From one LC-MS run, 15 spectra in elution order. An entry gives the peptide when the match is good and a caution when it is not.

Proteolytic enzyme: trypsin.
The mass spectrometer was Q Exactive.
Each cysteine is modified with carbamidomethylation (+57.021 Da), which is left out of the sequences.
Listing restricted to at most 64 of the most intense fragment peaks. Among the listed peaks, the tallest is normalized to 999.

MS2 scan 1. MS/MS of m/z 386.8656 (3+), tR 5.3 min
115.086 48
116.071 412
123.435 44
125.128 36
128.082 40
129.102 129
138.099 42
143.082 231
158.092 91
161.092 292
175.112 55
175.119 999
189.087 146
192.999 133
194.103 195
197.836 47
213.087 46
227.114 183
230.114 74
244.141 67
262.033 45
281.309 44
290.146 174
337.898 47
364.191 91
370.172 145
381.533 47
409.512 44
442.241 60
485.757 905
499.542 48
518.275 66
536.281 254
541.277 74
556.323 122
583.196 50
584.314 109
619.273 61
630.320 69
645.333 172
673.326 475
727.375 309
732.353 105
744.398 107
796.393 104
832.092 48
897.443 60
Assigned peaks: 175.119 y1 +R, 290.146 y2 +D, 194.103 y3++ +P, 630.320 y6 +SGV, 727.375 y7 +P, 364.191 y7++, 442.241 y8++ +R, 485.757 y9++ +S, 536.281 y10++ +T, 189.087 b2 +ST, 673.326 b7, 158.092 y1-NH3, 370.172 y3-NH3, 161.092 a2, 645.333 a7, 213.087 int(PD), 244.141 int(SR)
Peptide matches:
  STSRPSGVPDR [firm]

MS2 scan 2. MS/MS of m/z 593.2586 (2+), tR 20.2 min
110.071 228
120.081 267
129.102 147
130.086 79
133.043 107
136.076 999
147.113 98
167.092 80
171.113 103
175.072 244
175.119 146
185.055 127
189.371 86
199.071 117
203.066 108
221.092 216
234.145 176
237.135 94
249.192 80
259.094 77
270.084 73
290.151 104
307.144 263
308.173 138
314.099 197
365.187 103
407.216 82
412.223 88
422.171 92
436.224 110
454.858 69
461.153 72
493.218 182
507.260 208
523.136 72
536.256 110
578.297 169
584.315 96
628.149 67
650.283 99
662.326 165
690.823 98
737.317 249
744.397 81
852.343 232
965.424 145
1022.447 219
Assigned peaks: nothing assigned
Peptide matches: no reliable match

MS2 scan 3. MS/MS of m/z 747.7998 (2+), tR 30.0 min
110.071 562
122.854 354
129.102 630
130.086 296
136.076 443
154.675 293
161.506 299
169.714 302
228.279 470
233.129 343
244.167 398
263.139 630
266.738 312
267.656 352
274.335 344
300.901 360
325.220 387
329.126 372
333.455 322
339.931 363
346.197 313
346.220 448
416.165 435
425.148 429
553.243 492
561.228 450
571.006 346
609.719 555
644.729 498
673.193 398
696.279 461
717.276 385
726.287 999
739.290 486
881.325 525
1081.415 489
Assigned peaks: nothing assigned
Peptide matches: unassigned

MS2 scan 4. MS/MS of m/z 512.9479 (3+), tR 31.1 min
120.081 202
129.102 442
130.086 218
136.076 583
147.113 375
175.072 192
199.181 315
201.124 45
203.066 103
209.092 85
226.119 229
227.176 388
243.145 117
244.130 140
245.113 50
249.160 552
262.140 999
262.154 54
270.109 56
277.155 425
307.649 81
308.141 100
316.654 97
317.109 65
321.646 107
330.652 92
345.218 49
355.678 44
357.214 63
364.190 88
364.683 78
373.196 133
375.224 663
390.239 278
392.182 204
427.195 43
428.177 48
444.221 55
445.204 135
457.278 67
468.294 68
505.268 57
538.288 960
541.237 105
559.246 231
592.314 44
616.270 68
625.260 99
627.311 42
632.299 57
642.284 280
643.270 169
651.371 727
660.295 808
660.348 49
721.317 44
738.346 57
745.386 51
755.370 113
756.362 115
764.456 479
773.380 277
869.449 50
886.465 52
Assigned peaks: 147.113 y1 +K, 262.140 y2 +D, 375.224 y3 +L, 538.288 y4 +Y, 651.371 y5 +I, 764.456 y6 +I, 203.066 b2 +DS, 317.109 b3 +N, 445.204 b4 +K, 559.246 b5 +N, 660.295 b6 +T, 330.652 b6++, 773.380 b7 +L, 886.465 b8 +I, 129.102 y1-H2O, 130.086 y1-NH3, 244.130 y2-H2O, 245.113 y2-NH3, 357.214 y3-H2O, 427.195 b4-H2O, 428.177 b4-NH3, 541.237 b5-H2O, 642.284 b6-H2O, 643.270 b6-NH3, 321.646 b6-H2O++, 755.370 b7-H2O, 175.072 a2, 632.299 a6, 745.386 a7, 199.181 int(LI-CO), 227.176 int(LI), 243.145 int(NK), 249.160 int(IY-CO), 277.155 int(IY), 390.239 int(IIY), 392.182 int(YLD), 444.221 int(SNKN), 457.278 int(KNTL), 505.268 int(IYLD), 136.076 imm. Y
Peptide matches:
  DSNKNTLIIYLDK [firm]

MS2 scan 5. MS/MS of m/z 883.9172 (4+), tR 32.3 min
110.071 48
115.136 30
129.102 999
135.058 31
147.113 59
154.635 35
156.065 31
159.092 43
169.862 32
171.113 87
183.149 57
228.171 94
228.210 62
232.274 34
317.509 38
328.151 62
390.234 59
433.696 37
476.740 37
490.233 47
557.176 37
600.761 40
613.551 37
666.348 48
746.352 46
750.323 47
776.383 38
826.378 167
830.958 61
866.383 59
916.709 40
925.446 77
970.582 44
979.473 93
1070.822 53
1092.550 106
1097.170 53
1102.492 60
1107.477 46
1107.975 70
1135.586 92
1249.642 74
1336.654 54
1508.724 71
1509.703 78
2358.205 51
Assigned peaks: 147.113 y1 +K, 390.234 y3 +KD, 666.348 y5 +FE, 826.378 y6 +C, 925.446 y7 +V, 1135.586 y9 +PL, 1249.642 y11 +GG, 1336.654 y12 +S, 1508.724 y14 +GD, 1107.477 y21++, 1102.492 y31+++, 228.171 b2 +VK, 129.102 y1-H2O, 746.352 y14-NH3++, 328.151 int(PTE), 110.071 imm. H, 1107.975 y21++ isotope
Peptide matches:
  VKPTELCAGHLIGGTDSCQGDSGGPLVCFEKDK [good]

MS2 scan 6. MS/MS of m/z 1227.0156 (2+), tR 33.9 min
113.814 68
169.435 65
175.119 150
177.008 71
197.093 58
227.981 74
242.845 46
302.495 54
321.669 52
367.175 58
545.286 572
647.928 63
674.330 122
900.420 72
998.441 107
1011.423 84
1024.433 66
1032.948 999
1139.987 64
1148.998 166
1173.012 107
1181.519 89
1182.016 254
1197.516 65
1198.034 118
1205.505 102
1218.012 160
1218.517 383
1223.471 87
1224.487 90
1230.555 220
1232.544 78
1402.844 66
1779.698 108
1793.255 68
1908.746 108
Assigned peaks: nothing assigned
Peptide matches: unknown

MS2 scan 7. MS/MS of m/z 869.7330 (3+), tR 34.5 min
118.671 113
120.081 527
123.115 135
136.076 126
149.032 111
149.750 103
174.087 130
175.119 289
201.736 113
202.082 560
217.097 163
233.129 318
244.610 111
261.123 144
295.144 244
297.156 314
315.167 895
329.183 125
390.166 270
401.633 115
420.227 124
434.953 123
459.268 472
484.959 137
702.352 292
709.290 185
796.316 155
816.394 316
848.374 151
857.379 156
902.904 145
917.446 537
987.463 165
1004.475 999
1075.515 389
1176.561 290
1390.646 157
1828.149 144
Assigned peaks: 175.119 y1 +R, 459.268 y4 +GNL, 702.352 y6 +NE, 816.394 y7 +N, 917.446 y8 +T, 1004.475 y9 +S, 1075.515 y10 +A, 1176.561 y11 +T, 202.082 b2 +NS, 315.167 b3 +L, 848.374 y15-NH3++, 297.156 b3-H2O, 174.087 a2, 233.129 int(PY-CO), 261.123 int(PY), 295.144 int(FF), 390.166 int(PYE), 709.290 int(PYEM(ox)TA), 120.081 imm. F, 136.076 imm. Y
Peptide matches:
  NSLFFSAQPYEM(ox)TASTNNEGNLR [good]

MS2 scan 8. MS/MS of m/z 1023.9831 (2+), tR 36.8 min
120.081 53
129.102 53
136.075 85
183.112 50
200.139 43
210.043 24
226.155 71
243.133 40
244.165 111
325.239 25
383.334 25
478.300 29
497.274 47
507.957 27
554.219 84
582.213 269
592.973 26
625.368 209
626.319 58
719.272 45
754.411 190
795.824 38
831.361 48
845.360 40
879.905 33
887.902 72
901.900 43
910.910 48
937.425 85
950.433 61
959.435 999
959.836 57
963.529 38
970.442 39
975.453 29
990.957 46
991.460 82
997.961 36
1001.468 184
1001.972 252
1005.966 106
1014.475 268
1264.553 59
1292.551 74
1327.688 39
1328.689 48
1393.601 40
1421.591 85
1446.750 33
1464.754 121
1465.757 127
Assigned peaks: nothing assigned
Peptide matches: unassigned

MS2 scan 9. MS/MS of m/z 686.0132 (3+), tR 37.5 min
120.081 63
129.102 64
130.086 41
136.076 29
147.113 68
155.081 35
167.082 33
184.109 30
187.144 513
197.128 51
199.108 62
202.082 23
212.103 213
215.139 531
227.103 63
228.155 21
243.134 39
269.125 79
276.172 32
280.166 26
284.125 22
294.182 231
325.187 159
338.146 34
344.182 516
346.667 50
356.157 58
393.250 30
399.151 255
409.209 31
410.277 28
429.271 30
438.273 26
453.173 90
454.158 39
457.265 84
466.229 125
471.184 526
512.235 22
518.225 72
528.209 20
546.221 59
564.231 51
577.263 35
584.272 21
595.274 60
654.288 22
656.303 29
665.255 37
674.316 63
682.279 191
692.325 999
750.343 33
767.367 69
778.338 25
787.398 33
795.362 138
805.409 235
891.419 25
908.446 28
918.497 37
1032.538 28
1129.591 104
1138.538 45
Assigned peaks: 147.113 y1 +K, 294.182 y2 +F, 409.209 y3 +D, 466.229 y4 +G, 595.274 y5 +E, 692.325 y6 +P, 346.667 y6++, 805.409 y7 +I, 918.497 y8 +I, 1032.538 y9 +N, 1129.591 y10 +P, 215.139 b2 +TL, 344.182 b3 +E, 457.265 b4 +I, 1138.538 b11, 129.102 y1-H2O, 130.086 y1-NH3, 276.172 y2-H2O, 577.263 y5-H2O, 674.316 y6-H2O, 787.398 y7-H2O, 197.128 b2-H2O, 187.144 a2, 429.271 a4, 155.081 int(PG), 184.109 int(PN-CO), 199.108 int(PE-CO), 202.082 int(NS), 212.103 int(PN), 227.103 int(PE), 243.134 int(LE), 269.125 int(PGN), 284.125 int(PEG), 325.187 int(PNI), 356.157 int(PGNS), 399.151 int(PEGD), 438.273 int(PNII), 471.184 int(PGNSD), 546.221 int(PEGDF), 120.081 imm. F
Peptide matches:
  TLEIPGNSDPNIIPEGDFK [firm]

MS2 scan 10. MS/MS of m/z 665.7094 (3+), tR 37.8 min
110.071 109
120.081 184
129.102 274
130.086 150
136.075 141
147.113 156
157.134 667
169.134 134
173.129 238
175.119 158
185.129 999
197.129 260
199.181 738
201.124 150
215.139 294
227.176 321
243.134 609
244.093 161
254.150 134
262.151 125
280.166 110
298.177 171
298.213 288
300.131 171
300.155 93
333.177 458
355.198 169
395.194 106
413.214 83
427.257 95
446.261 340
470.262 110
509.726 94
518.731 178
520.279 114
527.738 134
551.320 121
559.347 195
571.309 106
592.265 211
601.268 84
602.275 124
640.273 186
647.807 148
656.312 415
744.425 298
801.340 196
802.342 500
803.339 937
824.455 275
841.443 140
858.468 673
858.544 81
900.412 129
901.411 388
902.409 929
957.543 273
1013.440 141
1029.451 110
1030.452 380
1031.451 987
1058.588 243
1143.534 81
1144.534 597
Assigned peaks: 147.113 y1 +K, 333.177 y3 +GE, 446.261 y4 +I, 559.347 y5 +I, 744.425 y7 +GQ, 858.468 y8 +N, 957.543 y9 +V, 1058.588 y10 +T, 227.176 b2 +LI, 470.262 b4 +QD, 824.455 b8, 129.102 y1-H2O, 130.086 y1-NH3, 841.443 y8-NH3, 199.181 a2, 280.166 int(PVT-H2O), 298.177 int(PVT), 300.131 int(NGQ), 300.155 int(IGE), 355.198 int(PVTG), 413.214 int(NGQI)
Peptide matches:
  LIQDPVTGLTVNGQIIGEK [firm]

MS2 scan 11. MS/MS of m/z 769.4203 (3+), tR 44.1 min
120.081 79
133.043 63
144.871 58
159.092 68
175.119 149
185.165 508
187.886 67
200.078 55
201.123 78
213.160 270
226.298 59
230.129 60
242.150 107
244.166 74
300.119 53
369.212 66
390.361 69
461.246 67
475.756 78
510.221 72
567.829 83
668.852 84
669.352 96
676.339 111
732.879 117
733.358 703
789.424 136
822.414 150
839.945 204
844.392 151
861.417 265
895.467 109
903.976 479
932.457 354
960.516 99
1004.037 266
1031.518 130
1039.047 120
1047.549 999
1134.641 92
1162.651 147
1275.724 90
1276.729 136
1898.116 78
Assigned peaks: nothing assigned
Peptide matches: none found

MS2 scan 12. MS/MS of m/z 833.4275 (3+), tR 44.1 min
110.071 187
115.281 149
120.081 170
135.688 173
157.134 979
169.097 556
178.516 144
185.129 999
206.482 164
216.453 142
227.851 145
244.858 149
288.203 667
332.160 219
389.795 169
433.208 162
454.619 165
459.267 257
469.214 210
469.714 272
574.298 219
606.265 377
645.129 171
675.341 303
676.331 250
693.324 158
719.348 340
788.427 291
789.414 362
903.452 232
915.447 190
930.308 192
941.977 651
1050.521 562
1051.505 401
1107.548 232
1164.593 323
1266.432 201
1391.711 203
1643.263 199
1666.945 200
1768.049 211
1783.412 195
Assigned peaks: 288.203 y2 +LR, 459.267 y4 +GN, 574.298 y5 +D, 675.341 y6 +T, 788.427 y7 +I, 903.452 y8 +D, 1050.521 y9 +F, 1391.711 y12 +DII, 185.129 b2 +AI, 1107.548 b11, 789.414 b15-H2O++, 157.134 a2, 169.097 int(PA), 332.160 int(PAY), 433.208 int(TPAY), 606.265 int(PANHAD), 110.071 imm. H, 120.081 imm. F
Peptide matches:
  AITPAYPANHADIIFDITDGNLR [good]

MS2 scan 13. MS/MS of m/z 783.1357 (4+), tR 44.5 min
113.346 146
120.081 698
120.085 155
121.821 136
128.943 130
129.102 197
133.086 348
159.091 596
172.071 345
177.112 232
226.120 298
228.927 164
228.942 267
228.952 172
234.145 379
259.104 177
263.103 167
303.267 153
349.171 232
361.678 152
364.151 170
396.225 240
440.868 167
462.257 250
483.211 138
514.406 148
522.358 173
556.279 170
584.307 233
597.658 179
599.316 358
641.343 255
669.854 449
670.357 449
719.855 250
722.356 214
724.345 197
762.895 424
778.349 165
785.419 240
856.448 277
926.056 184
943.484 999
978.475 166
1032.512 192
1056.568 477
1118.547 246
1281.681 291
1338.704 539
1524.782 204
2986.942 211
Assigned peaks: 234.145 y2 +SK, 349.171 y3 +D, 462.257 y4 +L, 599.316 y5 +H, 785.419 y7 +SV, 856.448 y8 +A, 943.484 y9 +S, 1056.568 y10 +I, 1281.681 y12 +PQ, 641.343 y12++, 1338.704 y13 +G, 669.854 y13++, 1524.782 y14 +W, 762.895 y14++, 978.475 y19++, 172.071 b2 +GN, 259.104 b3 +S, 129.102 y1-H2O, 584.307 y11-NH3++, 226.120 int(PQ), 263.103 int(FD), 364.151 int(TFD), 396.225 int(GPQI), 120.081 imm. F, 159.091 imm. W, 670.357 y13++ isotope
Peptide matches:
  GNSPASEGLLTFDASSAWGPQISASVHLDSK [good]

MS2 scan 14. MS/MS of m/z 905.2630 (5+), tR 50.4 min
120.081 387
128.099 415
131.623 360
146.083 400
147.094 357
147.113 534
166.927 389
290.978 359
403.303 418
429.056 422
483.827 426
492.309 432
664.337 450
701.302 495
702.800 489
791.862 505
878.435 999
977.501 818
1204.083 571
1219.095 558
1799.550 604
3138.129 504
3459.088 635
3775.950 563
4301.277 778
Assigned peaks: nothing assigned
Peptide matches: no confident match

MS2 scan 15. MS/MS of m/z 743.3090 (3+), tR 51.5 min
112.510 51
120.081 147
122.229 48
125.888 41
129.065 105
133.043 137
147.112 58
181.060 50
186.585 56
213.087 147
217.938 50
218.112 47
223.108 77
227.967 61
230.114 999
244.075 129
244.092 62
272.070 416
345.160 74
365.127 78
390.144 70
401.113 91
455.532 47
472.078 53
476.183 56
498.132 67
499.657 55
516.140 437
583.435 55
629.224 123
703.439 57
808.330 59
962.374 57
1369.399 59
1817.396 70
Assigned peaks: 230.114 y2 +PN, 390.144 y3 +C, 272.070 b2 +(pyro)-QC, 401.113 b3 +E, 516.140 b4 +D, 629.224 b5 +L, 213.087 y2-NH3, 498.132 b4-H2O, 244.075 a2, 244.092 int(EN), 345.160 int(NMV), 365.127 int(FGC), 476.183 int(TENM), 120.081 imm. F, 133.043 imm. C(cam)
Peptide matches:
  (pyro)-QCEDLANFTENMVVFGCPN [good]